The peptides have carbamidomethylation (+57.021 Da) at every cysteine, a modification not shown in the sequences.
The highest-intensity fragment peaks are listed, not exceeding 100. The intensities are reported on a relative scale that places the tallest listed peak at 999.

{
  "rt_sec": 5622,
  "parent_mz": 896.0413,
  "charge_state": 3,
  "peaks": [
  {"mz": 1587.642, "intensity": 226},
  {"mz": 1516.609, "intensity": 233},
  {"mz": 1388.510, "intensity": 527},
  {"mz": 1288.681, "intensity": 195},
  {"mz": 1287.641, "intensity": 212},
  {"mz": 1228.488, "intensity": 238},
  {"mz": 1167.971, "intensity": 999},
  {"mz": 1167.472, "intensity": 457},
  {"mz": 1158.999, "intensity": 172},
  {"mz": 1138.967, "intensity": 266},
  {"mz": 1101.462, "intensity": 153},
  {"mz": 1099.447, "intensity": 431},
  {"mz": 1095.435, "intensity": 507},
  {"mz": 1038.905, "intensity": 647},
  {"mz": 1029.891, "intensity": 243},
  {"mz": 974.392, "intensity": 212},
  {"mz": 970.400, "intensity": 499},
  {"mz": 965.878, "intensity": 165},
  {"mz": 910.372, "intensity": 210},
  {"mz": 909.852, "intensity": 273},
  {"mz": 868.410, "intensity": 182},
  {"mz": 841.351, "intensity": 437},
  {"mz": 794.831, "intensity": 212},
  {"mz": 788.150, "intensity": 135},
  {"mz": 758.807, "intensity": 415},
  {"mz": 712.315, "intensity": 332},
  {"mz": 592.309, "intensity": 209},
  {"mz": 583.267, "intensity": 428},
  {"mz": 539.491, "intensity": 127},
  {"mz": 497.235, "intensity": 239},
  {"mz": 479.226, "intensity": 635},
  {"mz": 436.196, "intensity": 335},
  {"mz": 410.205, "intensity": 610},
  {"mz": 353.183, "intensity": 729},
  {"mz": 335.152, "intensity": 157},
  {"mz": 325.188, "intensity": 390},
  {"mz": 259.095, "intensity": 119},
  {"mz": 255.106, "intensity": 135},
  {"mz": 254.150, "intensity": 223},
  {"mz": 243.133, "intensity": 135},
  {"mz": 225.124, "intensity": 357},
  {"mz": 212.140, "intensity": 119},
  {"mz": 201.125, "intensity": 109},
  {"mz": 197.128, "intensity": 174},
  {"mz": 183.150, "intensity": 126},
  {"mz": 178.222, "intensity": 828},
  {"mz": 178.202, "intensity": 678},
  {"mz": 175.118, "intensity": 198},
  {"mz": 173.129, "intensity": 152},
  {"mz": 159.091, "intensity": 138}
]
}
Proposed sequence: [-17.0265]-QLGAGSIEECAAKCEEEEEFTCR
Est. probability: 0.99
Alternative assignments: none
PTMs: cyclisation to pyroglutamate on the N-terminus
Elemental formula: C108H168N30O44S3
Calculated monoisotopic mass: 2685.0993 Da
Error: +1.0 ppm
Cleavages seen: 19 of 22
Protein match: Plasminogen (PLG, P12545)
Residues: 40-62
Organism: Macaca mulatta
Observed mass: 2685.102 Da
Stretches of unproven order: Q1-L2, G3-A4, C10-A11
Assignments:
ion	m/z
y1	175.118
y2	335.152
y3	436.196
y4	583.267
y5	712.315
y6	841.351
y7	970.400
y8	1099.447
y9	1228.488
y10	1388.510
y11	1516.609
y11++	758.807
y12	1587.642
y14++	909.852
y15++	974.392
y16++	1038.905
y17++	1095.435
y18++	1138.967
y19++	1167.472
b2	225.124
b4	353.183
b5	410.205
b6	497.235
b9	868.410
y15-NH3++	965.878
y16-H2O++	1029.891
b6-H2O	479.226
b7-H2O	592.309
b21-NH3++	1167.971
a2	197.128
a3	254.150
a4	325.188
int. SI-CO	173.129
int. SI	201.125
int. IE	243.133
int. EE	259.095

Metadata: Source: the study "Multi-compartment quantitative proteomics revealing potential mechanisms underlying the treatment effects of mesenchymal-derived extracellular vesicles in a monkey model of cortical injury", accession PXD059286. The sample analysed here came from Macaca mulatta. Recorded for this sample: material: depleted plasma; health: cortical injury of primary motor cortex; time: 14 days after injury (before second infusion). The peptides result from digestion with trypsin. Instrument = Orbitrap Fusion Lumos; fragmentation = HCD.